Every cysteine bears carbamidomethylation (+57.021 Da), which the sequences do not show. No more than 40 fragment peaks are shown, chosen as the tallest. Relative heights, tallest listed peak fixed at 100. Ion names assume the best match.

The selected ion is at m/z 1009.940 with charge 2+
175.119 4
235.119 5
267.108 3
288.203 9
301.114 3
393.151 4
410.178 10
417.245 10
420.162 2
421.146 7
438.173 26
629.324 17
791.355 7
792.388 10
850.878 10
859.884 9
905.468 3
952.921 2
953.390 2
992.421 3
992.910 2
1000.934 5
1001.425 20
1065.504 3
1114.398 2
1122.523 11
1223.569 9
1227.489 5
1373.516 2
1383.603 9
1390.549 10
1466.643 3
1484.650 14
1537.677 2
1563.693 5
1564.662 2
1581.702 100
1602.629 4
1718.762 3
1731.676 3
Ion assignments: 175.119 y1, 288.203 y2, 417.245 y3, 629.324 y5, 792.388 y6, 905.468 y7, 1065.504 y8, 1122.523 y9, 1223.569 y10, 1383.603 y11, 1484.650 y12, 1581.702 y13, 791.355 y13++, 1718.762 y14, 859.884 y14++, 952.921 y16++, 301.114 b3, 438.173 b4, 1114.398 b10, 1227.489 b11, 1390.549 b12, 1602.629 b14, 1731.676 b15, 1466.643 y12-H2O, 1563.693 y13-H2O, 1564.662 y13-NH3, 850.878 y14-H2O++, 420.162 b4-H2O, 421.146 b4-NH3, 1373.516 b12-NH3, 410.178 a4, 1000.934 prec-H2O++, 1001.425 prec-NH3++, 235.119 int HP, 267.108 int EH
Best hit: NGEHPTCTGCIYPDEIR
Confidence in the match: confident, 99%
Other candidates: none found
PTMs: only the fixed ones
Formula: C83H127N25O30S2
Monoisotopic mass: 2017.8622 Da
Explained intensity: 96%
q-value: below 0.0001
Taxon: Sordaria macrospora
Termini: one end was not made by the enzyme

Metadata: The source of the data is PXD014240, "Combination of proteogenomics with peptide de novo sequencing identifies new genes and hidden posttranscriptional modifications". The biological source of the sample is Sordaria macrospora. Sample conditions: strain: R19027 (wild type); genotype: wild type; genome: PRJNA391581; material: mycelium; time: 7 days; medium: BMM liquid medium; method: trypsin digestion, pH 8. Protease used: trypsin.